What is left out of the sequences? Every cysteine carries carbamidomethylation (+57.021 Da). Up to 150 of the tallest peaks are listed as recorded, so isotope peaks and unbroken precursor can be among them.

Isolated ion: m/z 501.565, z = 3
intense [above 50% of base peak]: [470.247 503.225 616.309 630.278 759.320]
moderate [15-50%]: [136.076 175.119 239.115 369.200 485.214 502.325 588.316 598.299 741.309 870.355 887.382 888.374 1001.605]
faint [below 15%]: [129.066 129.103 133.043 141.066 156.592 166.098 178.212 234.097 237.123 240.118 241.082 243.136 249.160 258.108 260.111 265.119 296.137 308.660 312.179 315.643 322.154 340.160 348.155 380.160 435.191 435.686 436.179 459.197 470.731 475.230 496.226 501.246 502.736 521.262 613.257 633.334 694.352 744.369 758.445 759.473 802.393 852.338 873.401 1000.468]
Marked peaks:
- 175.119: y1
- 312.179: y2
- 156.592: y2(2+)
- 369.200: y3
- 470.247: y4
- 630.278: y5
- 315.643: y5(2+)
- 759.320: y6
- 380.160: y6(2+)
- 887.382: y7
- 1000.468: y8
- 239.115: b2
- 340.160: b3
- 503.225: b4
- 616.309: b5
- 308.660: b5(2+)
- 744.369: b6
- 613.257: y5-NH3
- 741.309: y6-H2O
- 870.355: y7-NH3
- 435.191: y7-H2O(2+)
- 322.154: b3-H2O
- 485.214: b4-H2O
- 598.299: b5-H2O
- 475.230: a4
- 588.316: a5
- 237.123: int. TY-CO
- 258.108: int. QE
- 265.119: int. TY
- 296.137: int. TGH
- 133.043: C(cam) immonium
- 136.076: Y immonium
- 240.118: b2 iso1
Hits:
#1 HTTYLQECTGHR 99%
Modifications: only the fixed ones | Calculated mass: 1501.6732 Da | Intensity explained: 81% | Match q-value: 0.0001 | Measured neutral mass: 1501.673 Da | Stretches of unproven order: H1-T2

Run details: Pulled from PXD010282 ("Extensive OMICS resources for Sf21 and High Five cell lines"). Species in the dataset: Spodoptera frugiperda and Trichoplusia ni. The sample: strain: High Five; material: cells; extract: tryptic peptides, high pH reversed-phase prefractionated; method: MaxQuant Andromeda peak list, HCD FTMS. Digestion of the proteins employed trypsin. Peaks come from MaxQuant's processed lists, in which most multiply charged fragments are given as 1+.